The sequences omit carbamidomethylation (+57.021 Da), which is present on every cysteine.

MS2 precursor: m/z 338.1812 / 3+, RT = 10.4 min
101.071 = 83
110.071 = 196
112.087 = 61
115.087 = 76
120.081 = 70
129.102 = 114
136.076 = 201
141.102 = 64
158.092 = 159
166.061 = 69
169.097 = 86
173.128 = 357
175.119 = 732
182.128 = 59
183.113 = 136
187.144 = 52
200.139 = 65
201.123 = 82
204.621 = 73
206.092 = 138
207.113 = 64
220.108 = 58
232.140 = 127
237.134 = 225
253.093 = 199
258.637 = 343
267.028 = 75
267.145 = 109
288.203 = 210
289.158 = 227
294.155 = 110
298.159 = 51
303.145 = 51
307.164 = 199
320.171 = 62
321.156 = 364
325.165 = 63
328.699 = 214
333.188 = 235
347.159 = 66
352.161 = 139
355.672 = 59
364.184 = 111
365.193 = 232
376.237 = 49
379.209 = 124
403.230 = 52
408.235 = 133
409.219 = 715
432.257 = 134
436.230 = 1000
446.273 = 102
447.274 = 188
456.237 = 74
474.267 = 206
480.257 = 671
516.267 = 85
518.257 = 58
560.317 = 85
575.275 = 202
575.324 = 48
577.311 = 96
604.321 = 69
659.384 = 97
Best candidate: VHGAAPAAYR
Estimated confidence: 0.99
Modifications: none
Formula: C45H69N15O12
Backbone bonds with an ion: 7 of 9
Precursor neutral mass: 1011.522 Da
Interpreted peaks:
- immonium H, 110.071
- immonium R-NH3, 112.087
- immonium Y, 136.076
- int. AP-CO, 141.102
- y1-NH3, 158.092
- int. AP, 169.097
- y1, 175.119
- b2, 237.134
- b6^2, 267.145
- y5^2, 289.158
- b3, 294.155
- y2-H2O, 320.171
- y2-NH3, 321.156
- b4, 365.193
- a5, 408.235
- y3, 409.219
- b5, 436.230
- y4, 480.257
- y5, 577.311
- b7, 604.321

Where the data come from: The peptides come from proteins digested with trypsin. Instrument and fragmentation method: Orbitrap Exploris 480, HCD.